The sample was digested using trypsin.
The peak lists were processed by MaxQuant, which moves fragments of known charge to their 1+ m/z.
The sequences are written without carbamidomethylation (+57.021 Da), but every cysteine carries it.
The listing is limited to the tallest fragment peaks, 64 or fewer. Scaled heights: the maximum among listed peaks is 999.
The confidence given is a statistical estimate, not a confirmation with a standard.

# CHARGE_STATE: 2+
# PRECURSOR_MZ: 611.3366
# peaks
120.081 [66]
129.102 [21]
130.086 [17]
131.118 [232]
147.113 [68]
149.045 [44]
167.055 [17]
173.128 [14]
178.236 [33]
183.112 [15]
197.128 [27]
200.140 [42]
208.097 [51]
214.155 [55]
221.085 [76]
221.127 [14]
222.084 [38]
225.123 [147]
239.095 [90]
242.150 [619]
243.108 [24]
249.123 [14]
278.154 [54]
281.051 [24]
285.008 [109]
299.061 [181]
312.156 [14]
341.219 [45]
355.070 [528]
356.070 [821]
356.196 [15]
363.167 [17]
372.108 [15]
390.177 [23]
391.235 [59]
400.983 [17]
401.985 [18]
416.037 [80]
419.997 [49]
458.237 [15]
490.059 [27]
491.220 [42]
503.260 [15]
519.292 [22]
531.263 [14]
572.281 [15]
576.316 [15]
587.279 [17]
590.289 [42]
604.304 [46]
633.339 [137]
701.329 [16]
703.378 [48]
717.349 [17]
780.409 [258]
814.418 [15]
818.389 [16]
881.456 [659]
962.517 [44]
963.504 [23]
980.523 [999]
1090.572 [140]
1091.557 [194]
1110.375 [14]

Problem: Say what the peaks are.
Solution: 120.081 (imm F), 129.102 (y1-H2O), 130.086 (y1-NH3), 147.113 (y1), 214.155 (a2), 221.127 (internal TF-CO), 225.123 (b2-NH3), 242.150 (b2), 243.108 (internal NQ), 249.123 (internal TF), 278.154 (y2), 341.219 (b3), 356.196 (internal NQL), 363.167 (internal TFN), 390.177 (internal FNQ), 391.235 (y3), 503.260 (internal FNQL), 519.292 (y4), 633.339 (y5), 703.378 (b6), 780.409 (y6), 814.418 (b7-NH3), 881.456 (y7), 962.517 (y8-H2O), 963.504 (y8-NH3), 980.523 (y8), 1090.572 (y9-H2O), 1091.557 (y9-NH3)

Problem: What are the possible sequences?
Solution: LQVTFNQLMK
Confidence: 99%
Other candidates: n/a

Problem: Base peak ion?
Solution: m/z 980.523 corresponds to y8, i.e. the last 8 residues (VTFNQLMK), charge 1+.

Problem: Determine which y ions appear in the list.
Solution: y1, y2, y3, y4, y5, y6, y7 and y8.

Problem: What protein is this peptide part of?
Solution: SFRICE_003104 (SFRICE_003104, A0A2H1VGH5, Spodoptera frugiperda), residues 336 to 345 (not unique: other genes encoding it, 2).

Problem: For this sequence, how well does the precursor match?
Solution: The error is -0.1 ppm, given a calculated m/z of 611.3366.